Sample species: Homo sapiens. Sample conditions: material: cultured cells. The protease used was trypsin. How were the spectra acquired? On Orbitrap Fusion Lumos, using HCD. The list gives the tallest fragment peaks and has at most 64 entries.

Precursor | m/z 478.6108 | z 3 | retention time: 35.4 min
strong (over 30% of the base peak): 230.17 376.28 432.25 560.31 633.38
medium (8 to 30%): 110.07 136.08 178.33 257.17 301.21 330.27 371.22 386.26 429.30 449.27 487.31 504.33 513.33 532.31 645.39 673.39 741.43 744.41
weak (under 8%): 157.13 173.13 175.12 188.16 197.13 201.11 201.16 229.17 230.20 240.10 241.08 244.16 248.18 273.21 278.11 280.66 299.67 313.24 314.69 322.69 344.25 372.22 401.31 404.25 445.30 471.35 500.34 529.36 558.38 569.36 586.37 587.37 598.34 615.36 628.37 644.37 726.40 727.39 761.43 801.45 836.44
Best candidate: (tmt)-AMQIQEQK(tmt)
Estimated confidence: confident
Calculated monoisotopic mass: 1432.8114 Da
Bond coverage: 7 of 7
Protein: Structural maintenance of chromosomes protein 4 (SMC4, Q9NTJ3)
Position in protein: 790-797
Organism: Homo sapiens
Observed mass: 1432.811 Da
Residues the ladder does not order: none
Ion assignments:
230.17	whole tag
244.16	y2-NH3 2+
273.21	a1
301.21	b1
372.22	y4-H2O 2+
376.28	y1
404.25	a2
432.25	b2
487.31	y2-NH3
504.33	y2
532.31	a3
560.31	b3
615.36	y3-H2O
633.38	y3
645.39	a4
673.39	b4
744.41	y4-NH3
761.43	y4
801.45	b5